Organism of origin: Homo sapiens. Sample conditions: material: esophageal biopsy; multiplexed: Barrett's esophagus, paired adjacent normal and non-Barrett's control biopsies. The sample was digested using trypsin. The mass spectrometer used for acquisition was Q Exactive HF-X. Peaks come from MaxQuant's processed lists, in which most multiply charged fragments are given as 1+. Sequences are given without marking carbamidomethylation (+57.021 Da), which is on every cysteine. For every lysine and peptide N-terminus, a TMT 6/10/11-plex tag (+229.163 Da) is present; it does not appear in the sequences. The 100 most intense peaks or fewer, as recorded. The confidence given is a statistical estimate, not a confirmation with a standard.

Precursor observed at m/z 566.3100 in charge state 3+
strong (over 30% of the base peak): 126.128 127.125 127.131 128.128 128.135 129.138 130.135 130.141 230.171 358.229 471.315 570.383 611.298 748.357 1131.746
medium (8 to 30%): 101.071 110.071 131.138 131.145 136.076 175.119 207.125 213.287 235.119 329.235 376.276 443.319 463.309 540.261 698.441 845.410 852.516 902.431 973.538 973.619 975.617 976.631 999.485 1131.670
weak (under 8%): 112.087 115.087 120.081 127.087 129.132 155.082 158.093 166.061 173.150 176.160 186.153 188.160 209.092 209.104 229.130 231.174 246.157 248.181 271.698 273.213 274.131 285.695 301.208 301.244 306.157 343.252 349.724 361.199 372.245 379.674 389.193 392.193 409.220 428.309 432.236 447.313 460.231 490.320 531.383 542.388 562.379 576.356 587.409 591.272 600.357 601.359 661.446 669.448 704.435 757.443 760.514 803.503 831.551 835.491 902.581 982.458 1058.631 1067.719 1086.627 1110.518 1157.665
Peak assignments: 175.12 y1; 246.16 y2; 409.22 y3; 540.26 y4; 611.30 y5; 748.36 y6; 845.41 y7; 902.43 y8; 999.49 y9; 358.23 b1; 471.32 b2; 570.38 b3; 698.44 b4; 852.52 b6; 1086.63 b8; 1157.67 b9; 158.09 y1-NH3; 229.13 y2-NH3; 392.19 y3-NH3; 982.46 y9-NH3; 1110.52 y10-NH3; 835.49 b6-NH3; 443.32 a2; 542.39 a3; 1058.63 a8; 127.09 internal-PG-CO; 155.08 internal-PG; 207.13 internal-PH-CO; 209.10 internal-HA; 235.12 internal-PH; 306.16 internal-PHA; 389.19 internal-PGPH; 460.23 internal-PGPHA; 591.27 internal-PGPHAM; 101.07 imm Q; 110.07 imm H; 112.09 imm R-NH3; 136.08 imm Y; 230.17 intact tag; 126.13 reporter; 127.13 reporter; 127.13 reporter; 128.13 reporter; 128.14 reporter; 129.13 reporter; 129.14 reporter; 130.14 reporter; 130.14 reporter; 131.14 reporter; 131.15 reporter; 231.17 intact tag isotope
Proposed peptide: QLVQPGPHAMYAR (confidence 99%)
Modifications: only the fixed ones; Chemical formula: C73[13C]4H122N21[15N]O19S; Theoretical neutral mass: 1695.9082 Da; Matched intensity: 73%; Protein: Serine protease 27 (PRSS27, Q9BQR3); Position in protein: 94-106; Species: Homo sapiens; Measured neutral mass: 1695.908 Da; Residues the ladder does not order: none